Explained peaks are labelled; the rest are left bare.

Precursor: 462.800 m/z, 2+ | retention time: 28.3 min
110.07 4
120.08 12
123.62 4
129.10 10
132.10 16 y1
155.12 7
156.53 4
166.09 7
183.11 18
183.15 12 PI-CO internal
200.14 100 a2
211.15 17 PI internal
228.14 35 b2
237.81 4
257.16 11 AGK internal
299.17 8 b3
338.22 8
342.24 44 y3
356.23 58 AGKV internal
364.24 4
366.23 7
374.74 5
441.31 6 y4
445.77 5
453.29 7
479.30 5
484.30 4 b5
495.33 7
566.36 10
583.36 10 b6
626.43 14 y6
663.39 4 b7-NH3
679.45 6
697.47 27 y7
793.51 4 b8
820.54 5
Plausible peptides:
- NLAGKVPIL, 0.98
PTMs: none | Theoretical neutral mass: 923.5804 Da | Bond coverage: 5 of 8 | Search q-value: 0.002 | Protein: Anthranilate synthase, component II (SAMN02745219_02009, A0A1M6HGC2) | Specificity: one end was not made by the enzyme | Order not fixed by the main ion series: N1-L2, G4-K5, P7-I8

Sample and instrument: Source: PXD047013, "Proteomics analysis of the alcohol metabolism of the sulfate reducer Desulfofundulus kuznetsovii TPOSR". Species of origin: Desulfofundulus sp. TPOSR. The sample: strain: TPOSR (DSM 110707); genome: GCF_011393055.1; material: cells; treatment: methanol (20 mM) as electron donor; time: mid-exponential phase. The protease here was trypsin. Spectra were acquired by HCD fragmentation; the instrument was Orbitrap Exploris 480.